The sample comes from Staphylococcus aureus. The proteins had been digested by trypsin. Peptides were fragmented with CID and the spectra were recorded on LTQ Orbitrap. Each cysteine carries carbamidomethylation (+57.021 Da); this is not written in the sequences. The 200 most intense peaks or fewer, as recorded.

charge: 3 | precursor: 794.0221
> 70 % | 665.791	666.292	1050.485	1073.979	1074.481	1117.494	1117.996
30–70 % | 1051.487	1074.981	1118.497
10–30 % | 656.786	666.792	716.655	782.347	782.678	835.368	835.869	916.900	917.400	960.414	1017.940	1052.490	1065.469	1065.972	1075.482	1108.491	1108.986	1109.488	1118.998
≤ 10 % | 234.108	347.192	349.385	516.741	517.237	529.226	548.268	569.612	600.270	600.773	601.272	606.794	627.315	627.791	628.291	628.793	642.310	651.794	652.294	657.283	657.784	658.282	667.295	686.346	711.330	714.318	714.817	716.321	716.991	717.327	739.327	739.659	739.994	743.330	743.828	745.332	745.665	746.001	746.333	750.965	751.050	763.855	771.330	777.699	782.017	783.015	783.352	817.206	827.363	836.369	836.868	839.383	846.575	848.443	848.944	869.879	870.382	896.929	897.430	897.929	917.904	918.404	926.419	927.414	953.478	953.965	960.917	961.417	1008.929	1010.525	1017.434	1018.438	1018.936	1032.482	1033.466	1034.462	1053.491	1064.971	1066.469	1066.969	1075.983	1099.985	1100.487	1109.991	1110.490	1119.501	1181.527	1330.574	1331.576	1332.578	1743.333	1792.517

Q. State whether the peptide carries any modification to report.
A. None to report.

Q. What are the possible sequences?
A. SPNTEIYQHEMPGGQYSNLSQ 99%

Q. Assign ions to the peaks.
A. 234.11 y2, 347.19 y3, 548.27 y5, 711.33 y6, 839.38 y7, 1050.49 y10, 1181.53 y11, 869.88 y15++, 926.42 y16++, 529.23 b5, 642.31 b6, 600.27 b10++, 1330.57 b11, 665.79 b11++, 714.32 b12++, 835.37 b15++, 916.90 b16++, 960.41 b17++, 1017.43 b18++, 1073.98 b19++, 1117.49 b20++, 1032.48 y10-H2O, 1033.47 y10-NH3, 656.79 b11-H2O++, 1008.93 b18-NH3++, 1064.97 b19-H2O++, 1065.47 b19-NH3++, 1108.49 b20-H2O++, 1108.99 b20-NH3++, 600.77 b10++ iso1, 601.27 b10++ iso2, 657.28 b11-H2O++ iso1, 657.78 b11-H2O++ iso2, 658.28 b11-H2O++ iso3, 666.29 b11++ iso1, 666.79 b11++ iso2, 667.30 b11++ iso3, 714.82 b12++ iso1, 835.87 b15++ iso1, 836.37 b15++ iso2, 836.87 b15++ iso3, 870.38 y15++ iso1, 917.40 b16++ iso1, 917.90 b16++ iso2, 918.40 b16++ iso3, 960.92 b17++ iso1, 961.42 b17++ iso2, 1017.94 b18++ iso1, 1018.44 b18++ iso2, 1018.94 b18++ iso3, 1034.46 y10-NH3 iso1, 1051.49 y10 iso1, 1052.49 y10 iso2, 1053.49 y10 iso3, 1065.97 b19-NH3++ iso1, 1066.47 b19-NH3++ iso2, 1066.97 b19-NH3++ iso3, 1074.48 b19++ iso1, 1074.98 b19++ iso2, 1075.48 b19++ iso3, 1109.49 b20-NH3++ iso1, 1109.99 b20-NH3++ iso2, 1110.49 b20-NH3++ iso3, 1118.00 b20++ iso1, 1118.50 b20++ iso2, 1119.00 b20++ iso3, 1331.58 b11 iso1, 1332.58 b11 iso2

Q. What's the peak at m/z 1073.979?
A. m/z 1073.979 = b19++; the first 19 residues (SPNTEIYQHEMPGGQYSNL), charge 2+.

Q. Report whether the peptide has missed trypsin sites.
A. No missed cleavages.